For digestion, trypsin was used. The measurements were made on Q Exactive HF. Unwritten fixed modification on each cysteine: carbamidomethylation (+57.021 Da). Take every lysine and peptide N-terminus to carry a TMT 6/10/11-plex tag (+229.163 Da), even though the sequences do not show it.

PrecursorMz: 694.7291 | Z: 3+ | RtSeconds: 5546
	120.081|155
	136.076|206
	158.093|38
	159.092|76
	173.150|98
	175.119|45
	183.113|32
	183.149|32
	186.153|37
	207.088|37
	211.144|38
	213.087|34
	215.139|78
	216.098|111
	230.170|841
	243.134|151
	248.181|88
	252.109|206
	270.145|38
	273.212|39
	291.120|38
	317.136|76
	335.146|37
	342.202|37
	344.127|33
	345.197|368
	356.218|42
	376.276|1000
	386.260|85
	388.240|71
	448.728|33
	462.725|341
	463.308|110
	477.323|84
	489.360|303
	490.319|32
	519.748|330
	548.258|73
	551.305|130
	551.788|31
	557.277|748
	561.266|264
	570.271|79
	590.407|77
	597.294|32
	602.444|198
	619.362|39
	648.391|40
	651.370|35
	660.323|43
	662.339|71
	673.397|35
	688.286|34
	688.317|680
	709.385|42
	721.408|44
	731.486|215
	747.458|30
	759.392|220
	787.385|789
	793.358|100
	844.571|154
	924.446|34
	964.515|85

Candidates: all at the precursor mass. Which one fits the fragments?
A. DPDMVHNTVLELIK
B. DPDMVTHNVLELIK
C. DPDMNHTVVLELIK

The answer is A. How many b and y ions match? 14 for A, 11 for B and 9 for C.

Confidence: 99%
Identified fragments: PD internal 213.087; LE-CO internal 215.139; NT internal 216.098; tag ion 230.170; LE internal 243.134; HN internal 252.109; VLE internal 342.202; PDM internal 344.127; b1 345.197; LEL internal 356.218; y1 376.276; b6^2 462.725; y2 489.360; b7^2 519.748; b3 557.277; b8-H2O^2 561.266; b8^2 570.271; y3 602.444; y9^2 648.391; a4 660.323; b4 688.317; y4 731.486; a5 759.392; b5 787.385; y5 844.571; b6 924.446